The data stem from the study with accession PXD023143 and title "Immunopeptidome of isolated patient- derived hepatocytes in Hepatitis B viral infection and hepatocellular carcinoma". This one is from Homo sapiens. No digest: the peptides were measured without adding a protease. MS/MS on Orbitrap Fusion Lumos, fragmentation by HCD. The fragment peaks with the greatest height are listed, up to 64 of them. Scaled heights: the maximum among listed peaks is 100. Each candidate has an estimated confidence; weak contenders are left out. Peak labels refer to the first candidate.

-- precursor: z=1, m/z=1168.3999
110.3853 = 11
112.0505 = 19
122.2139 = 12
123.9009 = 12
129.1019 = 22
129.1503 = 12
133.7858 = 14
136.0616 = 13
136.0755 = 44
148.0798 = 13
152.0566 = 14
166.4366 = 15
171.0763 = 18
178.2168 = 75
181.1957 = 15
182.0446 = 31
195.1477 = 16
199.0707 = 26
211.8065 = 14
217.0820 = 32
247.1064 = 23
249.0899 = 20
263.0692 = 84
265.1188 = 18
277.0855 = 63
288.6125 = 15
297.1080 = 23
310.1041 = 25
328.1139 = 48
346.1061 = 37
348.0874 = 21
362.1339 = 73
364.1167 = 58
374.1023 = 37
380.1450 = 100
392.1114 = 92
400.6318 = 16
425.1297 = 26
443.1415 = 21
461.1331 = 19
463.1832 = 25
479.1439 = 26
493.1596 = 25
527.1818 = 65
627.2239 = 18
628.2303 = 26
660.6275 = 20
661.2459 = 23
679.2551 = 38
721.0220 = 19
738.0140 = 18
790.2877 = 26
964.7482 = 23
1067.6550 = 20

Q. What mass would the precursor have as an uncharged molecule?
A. The value is 1167.393 Da, the product of (m/z − 1.00728) and 1.

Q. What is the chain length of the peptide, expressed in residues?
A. Peptide length = 9 residues.

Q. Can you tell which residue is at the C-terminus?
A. Tyrosine, written Y.

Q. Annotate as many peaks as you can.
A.
m/z 297.1080: y2 +DY
m/z 265.1188: b2 +YT
m/z 380.1450: b3 +D
m/z 527.1818: b4 +M[Oxidation]
m/z 463.1832: b4-CH4SO
m/z 679.2551: b6-CH4SO
m/z 136.0755: Y immonium

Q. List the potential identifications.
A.
1. YTDM[Oxidation]ESEDY	0.99

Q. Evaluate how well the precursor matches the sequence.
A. The calculated value is m/z 1168.3987, and the resulting error is +1.0 ppm.

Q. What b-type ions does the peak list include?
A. b2, b3 and b4.

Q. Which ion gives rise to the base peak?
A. The ion b3 accounts for m/z 380.1450: the first 3 residues (YTD), charge 1+.

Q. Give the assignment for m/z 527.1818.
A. The identity of the m/z 527.1818 peak is b4: the first 4 residues (YTDM), charge 1+.